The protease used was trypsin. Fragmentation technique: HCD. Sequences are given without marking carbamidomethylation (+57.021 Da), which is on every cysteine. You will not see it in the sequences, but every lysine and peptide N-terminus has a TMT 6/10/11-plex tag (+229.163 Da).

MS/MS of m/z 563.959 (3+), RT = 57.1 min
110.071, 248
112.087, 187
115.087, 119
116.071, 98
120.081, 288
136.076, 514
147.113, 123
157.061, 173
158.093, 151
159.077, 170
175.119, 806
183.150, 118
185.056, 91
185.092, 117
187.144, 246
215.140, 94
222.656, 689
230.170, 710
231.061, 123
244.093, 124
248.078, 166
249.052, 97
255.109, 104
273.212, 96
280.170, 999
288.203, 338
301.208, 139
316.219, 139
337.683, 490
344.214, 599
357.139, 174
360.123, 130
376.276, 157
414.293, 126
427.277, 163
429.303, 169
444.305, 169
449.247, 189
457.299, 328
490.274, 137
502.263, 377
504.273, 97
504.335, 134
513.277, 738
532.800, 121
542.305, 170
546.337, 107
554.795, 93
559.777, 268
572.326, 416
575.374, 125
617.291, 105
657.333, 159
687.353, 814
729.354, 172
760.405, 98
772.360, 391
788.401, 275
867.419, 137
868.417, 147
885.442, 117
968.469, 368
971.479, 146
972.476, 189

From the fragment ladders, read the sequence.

The 3+ precursor ion, m/z 563.959, has neutral mass 1688.855 Da.

y ladder, read from the C-terminal end, beginning with water plus a proton (19.018):
y1 175.119: +156.101 = R
y2 288.203: +113.084 = L/I
y3 444.305: +156.102 = R
Gap between the last y ion and the whole peptide (MH+): 1245.56 = a gap that this step does not resolve

b ladder as read from the N-terminus, with a proton (1.007) as the base:
b1 344.214: +343.207 = N with the terminal +229.16
b2 457.299: +113.085 = L/I
b3 572.326: +115.027 = D
b4 687.353: +115.027 = D
b5 788.401: +101.048 = T

b 788.401 plus y 444.305 differs from the neutral mass plus two protons by 458.16 = a gap that this step does not resolve

That gives NLDDT[gap 458.16]RLR; these steps do not settle the rest. Each L may be isoleucine.

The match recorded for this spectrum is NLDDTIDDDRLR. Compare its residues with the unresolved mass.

458.16 Da is IDDD, whose residues add up to 458.165.
Calculated mass 1688.853 Da; observed 1688.855 Da.

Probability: 99%
Peak identities:
mz,ion
112.087,immonium R-NH3
158.093,y(1)-NH3
175.119,y(1)
187.144,internal-TI-CO
215.140,internal-TI
222.656,y(3)²⁺
230.170,whole tag
231.061,internal-DD
280.170,y(4)²⁺
288.203,y(2)
316.219,a(1)
337.683,y(5)²⁺
344.214,b(1)
427.277,y(3)-NH3
429.303,a(2)
444.305,y(3)
457.299,b(2)
502.263,y(8)²⁺
542.305,y(4)-NH3
559.777,y(9)²⁺
572.326,b(3)
617.291,y(10)²⁺
657.333,y(5)-NH3
687.353,b(4)
760.405,a(5)
772.360,y(6)-NH3
788.401,b(5)
885.442,y(7)-NH3